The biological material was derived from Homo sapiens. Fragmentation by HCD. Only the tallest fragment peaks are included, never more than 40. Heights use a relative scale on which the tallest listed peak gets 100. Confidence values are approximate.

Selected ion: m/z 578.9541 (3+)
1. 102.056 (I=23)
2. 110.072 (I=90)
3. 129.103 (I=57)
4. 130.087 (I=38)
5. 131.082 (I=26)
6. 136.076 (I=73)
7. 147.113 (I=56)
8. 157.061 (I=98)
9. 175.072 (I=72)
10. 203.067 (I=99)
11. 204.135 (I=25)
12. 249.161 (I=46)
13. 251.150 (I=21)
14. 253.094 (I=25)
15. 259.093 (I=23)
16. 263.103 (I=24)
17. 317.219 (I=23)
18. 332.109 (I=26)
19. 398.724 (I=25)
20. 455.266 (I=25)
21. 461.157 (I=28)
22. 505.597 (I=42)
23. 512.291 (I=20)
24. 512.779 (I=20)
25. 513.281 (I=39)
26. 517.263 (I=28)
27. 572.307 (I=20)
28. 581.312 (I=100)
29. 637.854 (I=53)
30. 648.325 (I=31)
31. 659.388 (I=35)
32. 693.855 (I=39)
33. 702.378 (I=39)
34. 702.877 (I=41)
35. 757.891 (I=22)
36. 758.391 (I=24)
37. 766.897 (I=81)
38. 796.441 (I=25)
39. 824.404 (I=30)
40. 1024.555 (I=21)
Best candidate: SDEEIHDLHQRIDK - 0.99
Modifications: none; Formula: C72H115N23O27; Calculated monoisotopic mass: 1733.8333 Da; Bond coverage: 10 of 13; Measured neutral mass: 1733.840 Da; Residues the ladder does not order: Q10-D13
Fragment ions: 102.056 imm. E | 110.072 imm. H | 129.103 y1-H2O | 130.087 y1-NH3 | 147.113 y1 | 175.072 a2 | 203.067 b2 | 251.150 internal IH | 253.094 internal HD | 259.093 internal EE | 332.109 b3 | 398.724 y6(2+) | 455.266 y7(2+) | 461.157 b4 | 512.779 y8(2+) | 513.281 internal QRID | 572.307 y9-H2O(2+) | 581.312 y9(2+) | 637.854 y10(2+) | 659.388 y5 | 693.855 y11-NH3(2+) | 702.378 y11(2+) | 702.877 y11(2+) 13C | 757.891 y12-H2O(2+) | 758.391 y12-NH3(2+) | 766.897 y12(2+) | 796.441 y6 | 824.404 y13(2+) | 1024.555 y8